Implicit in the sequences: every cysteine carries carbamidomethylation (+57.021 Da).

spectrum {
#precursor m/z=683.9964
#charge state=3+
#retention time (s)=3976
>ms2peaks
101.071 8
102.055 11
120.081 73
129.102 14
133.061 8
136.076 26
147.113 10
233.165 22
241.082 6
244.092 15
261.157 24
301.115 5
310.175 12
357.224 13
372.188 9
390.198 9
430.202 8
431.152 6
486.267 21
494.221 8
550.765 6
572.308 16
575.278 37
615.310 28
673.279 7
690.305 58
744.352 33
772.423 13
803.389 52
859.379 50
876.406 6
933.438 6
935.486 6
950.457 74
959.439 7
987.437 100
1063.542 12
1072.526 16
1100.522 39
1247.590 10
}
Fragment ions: 147.11 is y1 +K, 261.16 is y2 +N, 390.20 is y3 +E, 575.28 is y5 +GQ, 690.31 is y6 +D, 803.39 is y7 +L, 950.46 is y8 +F, 1063.54 is y9 +I, 357.22 is b3 +RTV, 486.27 is b4 +E, 615.31 is b5 +E, 744.35 is b6 +E, 859.38 is b7 +D, 987.44 is b8 +Q, 494.22 is b8(2+), 1100.52 is b9 +I, 550.77 is b9(2+), 1247.59 is b10 +F, 129.10 is y1-18, 372.19 is y3-18, 673.28 is y6-17, 933.44 is y8-17, 959.44 is a8, 1072.53 is a9, 244.09 is int DQ, 301.12 is int DGQ, 101.07 is Q immonium, 102.06 is E immonium, 120.08 is F immonium
Leading candidate: RTVEEEDQIFLDGQENK (prob. 99%)
Modifications: none | Elemental formula: C86H136N24O34 | Calculated monoisotopic mass: 2048.9651 Da | Error: +1.1 ppm | Backbone bonds with an ion: 13 of 16 | Precursor neutral mass: 2048.967 Da | Residues whose order the peaks leave open: R1-V3, G13-Q14

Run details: Material from Homo sapiens was analysed. For digestion, trypsin was used. Ion dissociation was performed by HCD.